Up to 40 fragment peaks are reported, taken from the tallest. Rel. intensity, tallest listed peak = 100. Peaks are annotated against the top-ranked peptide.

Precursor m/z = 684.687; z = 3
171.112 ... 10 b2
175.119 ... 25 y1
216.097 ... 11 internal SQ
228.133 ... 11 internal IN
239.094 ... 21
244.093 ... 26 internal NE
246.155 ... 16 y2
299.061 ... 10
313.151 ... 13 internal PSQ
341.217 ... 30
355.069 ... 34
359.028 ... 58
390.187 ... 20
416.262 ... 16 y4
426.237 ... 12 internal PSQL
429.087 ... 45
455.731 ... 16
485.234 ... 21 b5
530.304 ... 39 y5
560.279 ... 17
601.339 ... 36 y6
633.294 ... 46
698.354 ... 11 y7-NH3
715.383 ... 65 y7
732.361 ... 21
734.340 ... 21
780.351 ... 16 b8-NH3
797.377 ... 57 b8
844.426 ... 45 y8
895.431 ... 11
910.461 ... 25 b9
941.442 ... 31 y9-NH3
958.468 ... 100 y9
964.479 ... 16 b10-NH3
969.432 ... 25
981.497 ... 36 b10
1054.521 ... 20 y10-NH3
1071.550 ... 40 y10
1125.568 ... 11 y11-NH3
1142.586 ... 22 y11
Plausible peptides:
  IGANEPSQLAINENANGLAR | 99%
Modifications: none | Theoretical neutral mass: 2051.0396 Da | Order not fixed by the main ion series: I1-G2, A3-E5, P6-Q8, G17-L18

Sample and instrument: The sample analysed here came from Nicotiana benthamiana. Agroinfiltrated leaves; biotin-labelled proteins enriched on streptavidin beads, or GFP-fusions immunoprecipitated with anti-GFP nanobody beads; on-bead or S-trap trypsin digestion; C18 nanoLC, Q Exactive Plus positive mode, top-10 DDA. Sample details: material: leaf; treatment: biotin labelling; time: 2 h; extract: streptavidin enrichment of biotinylated proteins. Protease: trypsin. Fragmentation = HCD.